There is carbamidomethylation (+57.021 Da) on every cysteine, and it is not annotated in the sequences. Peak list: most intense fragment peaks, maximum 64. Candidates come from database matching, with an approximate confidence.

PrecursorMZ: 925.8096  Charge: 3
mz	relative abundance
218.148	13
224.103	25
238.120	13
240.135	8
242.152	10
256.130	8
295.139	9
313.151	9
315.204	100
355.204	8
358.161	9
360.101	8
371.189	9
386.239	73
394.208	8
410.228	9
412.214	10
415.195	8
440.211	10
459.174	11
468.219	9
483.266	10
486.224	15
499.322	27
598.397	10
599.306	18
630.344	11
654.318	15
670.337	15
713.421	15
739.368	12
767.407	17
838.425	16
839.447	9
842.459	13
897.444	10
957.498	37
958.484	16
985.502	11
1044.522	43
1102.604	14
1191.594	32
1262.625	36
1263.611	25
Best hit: AGLEDLASVFVGPSAVAFSN(+0.98)EDVIAPAK (99%)
Theoretical neutral mass: 2774.4014 Da | Mass error: +2.0 ppm | Share of listed intensity explained: 71% | Backbone bonds with an ion: 16 of 27 | Protein match: Large ribosomal subunit protein uL10 (rplJ, P66050) | Location: 68-95 | Organism: Streptococcus pneumoniae
Assigned peaks: 218.148 [y2+] | 238.120 [int PSA-H2O] | 240.135 [int APA] | 242.152 [b3+] | 256.130 [int PSA] | 313.151 [int GPSA] | 315.204 [y3+] | 358.161 [int LED] | 371.189 [b4+] | 386.239 [y4+] | 459.174 [int N(+0.98)EDV] | 486.224 [b5+] | 499.322 [y5+] | 598.397 [y6+] | 599.306 [b6+] | 670.337 [b7+] | 713.421 [y7+] | 739.368 [b8-H2O+] | 838.425 [b9-H2O+] | 842.459 [y8+] | 957.498 [y9+] | 985.502 [b10-H2O+] | 1044.522 [y10+] | 1191.594 [y11+] | 1262.625 [y12+]

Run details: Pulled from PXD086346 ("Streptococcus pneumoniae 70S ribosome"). The specimen is from Streptococcus pneumoniae TIGR4. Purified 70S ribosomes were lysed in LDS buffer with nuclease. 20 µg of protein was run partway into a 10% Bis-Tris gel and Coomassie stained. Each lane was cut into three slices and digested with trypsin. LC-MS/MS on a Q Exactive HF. Experimental condition: strain: TIGR4; material: purified 70S ribosome; genotype: wild type; extract: in-gel trypsin digest, three gel slices. Proteolytic enzyme: trypsin. The experiment used Q Exactive HF as its mass spectrometer.